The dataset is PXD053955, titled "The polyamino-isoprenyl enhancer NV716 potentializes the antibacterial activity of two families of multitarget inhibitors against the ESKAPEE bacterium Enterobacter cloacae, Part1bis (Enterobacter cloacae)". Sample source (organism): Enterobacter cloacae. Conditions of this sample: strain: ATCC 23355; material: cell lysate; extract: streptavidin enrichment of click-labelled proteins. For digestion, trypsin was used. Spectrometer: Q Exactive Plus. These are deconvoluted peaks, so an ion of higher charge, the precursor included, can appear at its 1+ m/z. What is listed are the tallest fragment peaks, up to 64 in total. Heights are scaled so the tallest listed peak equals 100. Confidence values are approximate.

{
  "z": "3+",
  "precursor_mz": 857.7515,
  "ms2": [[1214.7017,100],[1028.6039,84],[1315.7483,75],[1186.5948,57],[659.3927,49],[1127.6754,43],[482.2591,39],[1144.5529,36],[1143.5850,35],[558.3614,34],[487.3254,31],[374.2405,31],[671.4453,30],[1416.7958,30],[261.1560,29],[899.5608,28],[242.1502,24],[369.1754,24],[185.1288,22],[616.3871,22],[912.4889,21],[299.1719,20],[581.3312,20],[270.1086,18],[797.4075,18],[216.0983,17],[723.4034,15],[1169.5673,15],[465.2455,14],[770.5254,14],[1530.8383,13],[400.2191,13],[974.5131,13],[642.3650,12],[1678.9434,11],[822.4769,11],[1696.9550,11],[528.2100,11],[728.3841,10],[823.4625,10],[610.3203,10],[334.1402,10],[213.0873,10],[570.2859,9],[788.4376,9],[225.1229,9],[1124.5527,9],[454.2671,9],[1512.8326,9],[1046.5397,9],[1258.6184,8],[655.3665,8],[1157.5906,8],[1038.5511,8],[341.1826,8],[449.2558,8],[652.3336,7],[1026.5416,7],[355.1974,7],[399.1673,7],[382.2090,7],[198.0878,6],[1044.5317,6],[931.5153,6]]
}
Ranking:
1. IQPGDVLVTDMTDPDWEPIMK[Carbamyl]K (more likely than not, 70%)
2. IQPGDVLVTDMTDPDWEPIMKK[Carbamyl] (less likely, 15%)
The fragments leave the site open.
Neutral mass: 2570.233 Da
Interpreted peaks for the first candidate: 225.1229 is b2-NH3 | 242.1502 is b2 | 449.2558 is y3 | 610.3203 is b6 | 642.3650 is y5-NH3 | 659.3927 is y5 | 723.4034 is b7 | 788.4376 is y6 | 822.4769 is b8 | 974.5131 is y7 | 1038.5511 is b10 | 1186.5948 is y9